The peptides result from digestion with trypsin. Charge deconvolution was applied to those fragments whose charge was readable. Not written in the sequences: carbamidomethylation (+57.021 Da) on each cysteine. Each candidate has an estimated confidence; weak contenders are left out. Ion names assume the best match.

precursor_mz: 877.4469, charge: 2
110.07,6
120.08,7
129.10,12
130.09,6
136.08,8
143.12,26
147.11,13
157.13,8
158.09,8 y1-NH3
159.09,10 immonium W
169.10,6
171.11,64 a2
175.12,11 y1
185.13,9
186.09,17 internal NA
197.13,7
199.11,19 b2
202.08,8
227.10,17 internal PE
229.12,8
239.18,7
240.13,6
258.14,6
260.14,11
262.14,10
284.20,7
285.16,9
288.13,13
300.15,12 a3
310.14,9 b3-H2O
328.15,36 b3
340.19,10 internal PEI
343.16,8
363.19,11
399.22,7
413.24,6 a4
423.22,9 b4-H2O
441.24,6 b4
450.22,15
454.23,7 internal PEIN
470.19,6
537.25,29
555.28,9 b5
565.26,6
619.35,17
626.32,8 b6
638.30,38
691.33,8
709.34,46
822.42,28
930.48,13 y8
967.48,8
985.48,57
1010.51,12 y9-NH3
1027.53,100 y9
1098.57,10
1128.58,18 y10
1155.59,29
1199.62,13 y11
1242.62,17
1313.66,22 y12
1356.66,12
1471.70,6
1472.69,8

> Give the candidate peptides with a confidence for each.
TPEINATPPSVSWAQR 0.99

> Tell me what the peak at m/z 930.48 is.
Peak m/z 930.48 -> y8: the last 8 residues (PSVSWAQR), charge 1+.